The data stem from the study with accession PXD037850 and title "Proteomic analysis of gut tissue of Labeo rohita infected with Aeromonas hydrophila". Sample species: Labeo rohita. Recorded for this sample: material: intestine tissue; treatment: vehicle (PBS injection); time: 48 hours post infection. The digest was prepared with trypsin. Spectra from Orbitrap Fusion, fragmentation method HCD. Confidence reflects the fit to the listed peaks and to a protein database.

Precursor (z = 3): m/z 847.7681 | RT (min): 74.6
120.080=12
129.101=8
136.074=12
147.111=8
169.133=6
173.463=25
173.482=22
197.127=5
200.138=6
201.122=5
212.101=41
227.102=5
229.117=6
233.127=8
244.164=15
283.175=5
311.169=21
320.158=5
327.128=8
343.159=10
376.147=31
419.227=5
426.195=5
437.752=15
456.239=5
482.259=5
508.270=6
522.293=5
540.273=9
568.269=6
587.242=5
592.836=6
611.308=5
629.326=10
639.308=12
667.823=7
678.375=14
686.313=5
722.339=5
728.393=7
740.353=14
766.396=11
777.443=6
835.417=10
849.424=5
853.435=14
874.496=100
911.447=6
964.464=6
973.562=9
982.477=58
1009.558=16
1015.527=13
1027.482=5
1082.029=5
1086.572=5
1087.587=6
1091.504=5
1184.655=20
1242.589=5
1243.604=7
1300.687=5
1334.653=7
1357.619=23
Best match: LETSHATLEPYDPNVPVGVEFVK (confidence 99%)
PTMs: none | Molecular formula: C116H177N27O37 | Calculated monoisotopic mass: 2540.2799 Da | Share of listed intensity explained: 71% | Protein: Transmembrane protein 216 (H4Q32_020724, A0ABQ8M1F1) | Order taken from the database: L1-H5, P13-N14, G18-V19, F21-V22
Fragment ions: y1 (147.111); y3++ (197.127); y4 (522.293); y6 (678.375); y7 (777.443); y8 (874.496); y8++ (437.752); y9 (973.562); y11 (1184.655); y11++ (592.836); b5 (568.269); b6 (639.308); b6++ (320.158); b7 (740.353); b8 (853.435); b9 (982.477); b10++ (540.273); b11 (1242.589); b12 (1357.619); y1-H2O (129.101); b7-H2O (722.339); b8-H2O (835.417); b9-H2O (964.464); a6 (611.308); int(VE-CO) (201.122); int(PN) (212.101); int(EP) (227.102); int(VE) (229.117); int(PNV) (311.169); int(DPN) (327.128); int(PYD) (376.147); int(DPNV) (426.195); int(PVGVE) (482.259); int(PYDPN) (587.242); int(PVGVEF) (629.326); int(PYDPNV) (686.313); imm F (120.080); imm Y (136.074)